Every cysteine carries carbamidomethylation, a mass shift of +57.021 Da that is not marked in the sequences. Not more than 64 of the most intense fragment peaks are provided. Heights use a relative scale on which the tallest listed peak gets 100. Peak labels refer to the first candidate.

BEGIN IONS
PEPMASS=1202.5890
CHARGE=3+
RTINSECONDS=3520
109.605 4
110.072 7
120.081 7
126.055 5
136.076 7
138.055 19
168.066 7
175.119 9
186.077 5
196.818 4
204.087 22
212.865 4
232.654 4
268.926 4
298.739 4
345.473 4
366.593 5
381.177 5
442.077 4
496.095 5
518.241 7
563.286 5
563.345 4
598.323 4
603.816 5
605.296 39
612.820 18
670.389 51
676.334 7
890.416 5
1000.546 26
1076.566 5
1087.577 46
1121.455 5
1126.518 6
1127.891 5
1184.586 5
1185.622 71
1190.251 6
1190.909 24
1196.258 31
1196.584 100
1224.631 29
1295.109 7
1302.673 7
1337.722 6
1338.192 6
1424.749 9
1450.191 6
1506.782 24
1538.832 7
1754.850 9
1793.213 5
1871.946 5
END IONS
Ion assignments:
175.119,y_1
670.389,y_6
1000.546,y_10
1087.577,y_11
1224.631,y_12
612.820,y_12(2+)
1337.722,y_13
1424.749,y_14
1076.566,y_21(2+)
1302.673,y_25(2+)
1338.192,y_26(2+)
603.816,y_12-H2O(2+)
381.177,b_4-NH3
1121.455,b_12-NH3
1196.258,parent-H2O(3+)
1196.584,parent-NH3(3+)
110.072,immonium H
Candidate: QPTAEGSGSDAHSVESLTAQNLSLHSGTATPPLTSR with an M+1 precursor (90%)
Mods: none
Chemical formula: C149H242N46O58
Monoisotopic mass: 3603.7401 Da
Bonds covered: 10 of 35
From protein: CAP-Gly domain-containing linker protein 2 (CLIP2, Q9UDT6)
Organism: Homo sapiens
Measured neutral mass: 3604.745 Da (M+1 peak)

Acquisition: The specimen is from Homo sapiens. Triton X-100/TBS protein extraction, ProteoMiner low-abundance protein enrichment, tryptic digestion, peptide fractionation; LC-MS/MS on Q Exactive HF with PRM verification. Conditions of this sample: material: kidney tissue; method: LC-MS/MS, Q Exactive HF. Digest: trypsin. Fragmented by HCD.